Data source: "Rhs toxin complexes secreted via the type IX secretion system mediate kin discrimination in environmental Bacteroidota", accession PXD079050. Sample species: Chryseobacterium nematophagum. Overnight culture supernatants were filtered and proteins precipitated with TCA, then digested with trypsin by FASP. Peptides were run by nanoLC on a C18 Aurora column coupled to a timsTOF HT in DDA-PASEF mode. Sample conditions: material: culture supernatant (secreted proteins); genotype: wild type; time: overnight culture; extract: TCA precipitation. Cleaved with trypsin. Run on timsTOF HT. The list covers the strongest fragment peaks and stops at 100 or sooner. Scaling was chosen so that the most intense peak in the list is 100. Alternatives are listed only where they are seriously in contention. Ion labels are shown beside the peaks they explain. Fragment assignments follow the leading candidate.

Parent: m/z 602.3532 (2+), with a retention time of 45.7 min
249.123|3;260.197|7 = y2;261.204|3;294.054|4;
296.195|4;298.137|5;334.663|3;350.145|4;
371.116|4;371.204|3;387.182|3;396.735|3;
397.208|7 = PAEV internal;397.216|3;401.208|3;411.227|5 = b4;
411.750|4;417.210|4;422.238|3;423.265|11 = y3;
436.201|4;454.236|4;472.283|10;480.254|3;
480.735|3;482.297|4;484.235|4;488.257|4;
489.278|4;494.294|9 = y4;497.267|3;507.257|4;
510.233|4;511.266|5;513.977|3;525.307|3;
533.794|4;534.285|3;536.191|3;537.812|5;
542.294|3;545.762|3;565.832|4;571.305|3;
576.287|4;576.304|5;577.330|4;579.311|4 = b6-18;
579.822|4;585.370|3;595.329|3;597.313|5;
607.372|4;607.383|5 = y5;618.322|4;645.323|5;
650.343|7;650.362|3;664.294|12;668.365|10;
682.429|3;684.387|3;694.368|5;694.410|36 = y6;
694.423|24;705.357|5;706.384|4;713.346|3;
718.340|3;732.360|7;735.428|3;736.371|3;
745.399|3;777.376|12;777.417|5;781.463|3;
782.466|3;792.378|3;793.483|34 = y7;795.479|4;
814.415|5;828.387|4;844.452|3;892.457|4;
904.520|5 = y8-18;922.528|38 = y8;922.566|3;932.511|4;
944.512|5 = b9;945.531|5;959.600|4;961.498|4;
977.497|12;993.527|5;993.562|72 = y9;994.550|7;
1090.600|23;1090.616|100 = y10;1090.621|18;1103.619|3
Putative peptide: LPAEVSLAYLK - 99%
Chemical formula: C57H94N12O16 | Calculated monoisotopic mass: 1202.6911 Da | Explained intensity: 45% | Bond coverage: 9 of 10 | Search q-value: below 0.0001 | Protein match: 6-carboxy-5,6,7,8-tetrahydropterin synthase (queD, A0A3M7L8U2) | Residues whose order the peaks leave open: L10-K11